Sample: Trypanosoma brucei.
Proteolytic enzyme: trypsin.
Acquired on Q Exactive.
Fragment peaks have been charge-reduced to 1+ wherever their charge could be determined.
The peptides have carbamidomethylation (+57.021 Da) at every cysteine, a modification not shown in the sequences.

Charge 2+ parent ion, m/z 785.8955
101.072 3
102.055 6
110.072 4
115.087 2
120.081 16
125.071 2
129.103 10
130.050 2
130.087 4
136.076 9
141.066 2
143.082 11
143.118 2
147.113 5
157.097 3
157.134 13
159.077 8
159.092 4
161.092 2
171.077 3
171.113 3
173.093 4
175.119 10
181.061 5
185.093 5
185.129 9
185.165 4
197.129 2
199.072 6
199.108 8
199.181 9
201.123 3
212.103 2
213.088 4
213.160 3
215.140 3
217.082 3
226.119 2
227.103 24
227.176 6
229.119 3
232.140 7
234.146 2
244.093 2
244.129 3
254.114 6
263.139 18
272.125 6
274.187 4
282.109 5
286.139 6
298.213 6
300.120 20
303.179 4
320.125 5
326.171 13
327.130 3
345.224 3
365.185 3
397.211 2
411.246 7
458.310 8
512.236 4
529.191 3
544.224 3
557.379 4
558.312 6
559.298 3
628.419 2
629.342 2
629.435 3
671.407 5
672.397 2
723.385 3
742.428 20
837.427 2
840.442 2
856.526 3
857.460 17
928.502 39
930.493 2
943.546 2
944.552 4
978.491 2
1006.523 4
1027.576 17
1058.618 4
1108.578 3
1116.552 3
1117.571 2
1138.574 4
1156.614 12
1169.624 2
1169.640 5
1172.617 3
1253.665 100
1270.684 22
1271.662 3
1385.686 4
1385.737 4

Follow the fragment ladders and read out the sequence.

The precursor ion (m/z 785.8955, charge 2+) has a neutral mass of 1569.776 Da.

y ions in order from the C-terminus, measured from water plus a proton (19.018):
y1 175.119: +156.101 = R
y2 274.187: +99.068 = V
y3 411.246: +137.059 = H
y4 558.312: +147.066 = F
y5 671.407: +113.095 = L/I
y6 742.428: +71.021 = A
y7 857.460: +115.032 = D
y8 928.502: +71.042 = A
y9 1027.576: +99.074 = V
y10 1156.614: +129.038 = E
y11 1253.665: +97.051 = P
From the last y ion up to MH+: 317.12 = a gap that may be M + W (this step gives no order)

Here is the b series, read from the N-terminus and starting from a proton (1.007):
b1 130.050: +129.043 = perhaps E
b2 217.082: +87.032 = S
b(n) 544.224: +327.142 = an unassigned stretch

Given the precursor mass, the b ion at 217.082 and the y ion at 1253.665 break bonds that are 101.04 apart: T

Together the steps give <129.043>STPEVADALFHVR, with each open stretch written as its mass. Mass does not tell L from I, so L stands for either.

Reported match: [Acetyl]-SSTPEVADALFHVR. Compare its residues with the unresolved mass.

[Acetyl]-S weighs 129.043, for the gap of 129.043.
The peptide's calculated mass is 1569.779 Da.

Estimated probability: 99%
Fragment ions:
- a1, 102.06
- Imm-H, 110.07
- Imm-F, 120.08
- b1, 130.05
- internal VA-CO, 143.12
- internal AL-CO, 157.13
- internal VA, 171.11
- y1, 175.12
- internal AL, 185.13
- b2-H2O, 199.07
- internal TP, 199.11
- internal EV-CO, 201.12
- b2, 217.08
- internal PE, 227.10
- internal EV, 229.12
- y2, 274.19
- internal STP, 286.14
- b3-H2O, 300.12
- internal PEV, 326.17
- internal PEVA, 397.21
- y3, 411.25
- internal PEVAD, 512.24
- b5, 544.22
- y4, 558.31
- y5, 671.41
- y6, 742.43
- y7-NH3, 840.44
- y7, 857.46
- y8, 928.50
- y9, 1027.58
- y10, 1156.61
- y11, 1253.67